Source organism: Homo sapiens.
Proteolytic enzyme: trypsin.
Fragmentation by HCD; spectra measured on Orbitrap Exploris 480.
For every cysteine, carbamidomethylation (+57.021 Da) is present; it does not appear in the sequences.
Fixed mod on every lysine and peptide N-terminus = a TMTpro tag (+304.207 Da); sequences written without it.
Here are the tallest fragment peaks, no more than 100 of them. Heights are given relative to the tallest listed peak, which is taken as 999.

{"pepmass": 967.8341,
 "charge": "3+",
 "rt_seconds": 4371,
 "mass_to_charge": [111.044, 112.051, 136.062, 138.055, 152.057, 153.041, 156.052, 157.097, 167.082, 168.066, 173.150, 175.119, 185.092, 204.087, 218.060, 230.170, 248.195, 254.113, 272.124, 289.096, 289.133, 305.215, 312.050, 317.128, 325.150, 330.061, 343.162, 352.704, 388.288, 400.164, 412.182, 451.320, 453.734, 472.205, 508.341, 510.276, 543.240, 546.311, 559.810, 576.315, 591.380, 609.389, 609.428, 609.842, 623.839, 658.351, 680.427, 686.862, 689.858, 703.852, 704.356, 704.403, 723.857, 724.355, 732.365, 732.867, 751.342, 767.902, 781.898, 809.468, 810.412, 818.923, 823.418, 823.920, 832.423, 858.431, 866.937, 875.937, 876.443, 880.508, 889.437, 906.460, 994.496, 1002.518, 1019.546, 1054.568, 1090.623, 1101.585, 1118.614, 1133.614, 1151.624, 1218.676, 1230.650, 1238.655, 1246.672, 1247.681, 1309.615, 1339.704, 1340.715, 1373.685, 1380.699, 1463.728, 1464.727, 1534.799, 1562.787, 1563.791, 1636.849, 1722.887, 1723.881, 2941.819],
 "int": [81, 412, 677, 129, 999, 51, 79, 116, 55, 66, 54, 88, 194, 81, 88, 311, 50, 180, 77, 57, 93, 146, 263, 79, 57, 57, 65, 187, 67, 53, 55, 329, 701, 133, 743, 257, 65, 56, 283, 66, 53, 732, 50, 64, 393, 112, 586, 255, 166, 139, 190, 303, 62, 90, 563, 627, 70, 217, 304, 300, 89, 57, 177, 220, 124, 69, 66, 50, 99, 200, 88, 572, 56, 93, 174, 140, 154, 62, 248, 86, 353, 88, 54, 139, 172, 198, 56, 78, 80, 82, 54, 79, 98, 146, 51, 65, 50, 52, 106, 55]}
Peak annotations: y1 451.32, y2 508.34, y3 609.39, y4 680.43, y5 809.47, y6 880.51, y8 1054.57, y9 1151.62, y9 2+ 576.32, y10 1238.66, y11 1339.70, b3 704.40, b3 2+ 352.70, b5 906.46, b5 2+ 453.73, b6 1019.55, b6 2+ 510.28, b7 1118.61, b7 2+ 559.81, b8 1246.67, b8 2+ 623.84, b9 2+ 703.85, b10 1463.73, b10 2+ 732.37, b11 1562.79, b11 2+ 781.90, b12 2+ 832.42, b13 2+ 875.94, y3-H2O 591.38, y9-H2O 1133.61, b5-NH3 889.44, b6-NH3 1002.52, b7-NH3 1101.59, b10-NH3 2+ 723.86, b12-H2O 2+ 823.42, b13-H2O 2+ 866.94, a7 1090.62, a8 1218.68, a11 1534.80, int(GV) 157.10, int(SP-H2O) 167.08, int(SP) 185.09, int(CG) 218.06, int(SPS-H2O) 254.11, int(SPS) 272.12, int(QC) 289.10, int(CGV) 317.13, int(PSSA) 343.16, int(PSSAE) 472.21, int(PSSAEA) 543.24, tag ion 305.22, b9 2+ 13C 704.36, b10-NH3 2+ 13C 724.36, b10 2+ 13C 732.87, b12-H2O 2+ 13C 823.92, b13 2+ 13C 876.44, b8 13C 1247.68, y11 13C 1340.72, b10 13C 1464.73, b11 13C 1563.79
Shortlist:
1) RQDSDLVQCGVTSPSSAEATGK | 99%
Theoretical neutral mass: 2900.4795 Da
Share of listed intensity explained: 69%
Cleavages seen: 17 of 21
Protein: Chromobox protein homolog 8 (CBX8, Q9HC52)
Residues: 253-274
Observed mass: 2900.480 Da
Order not shown by the fragments: R1-D3, S4-D5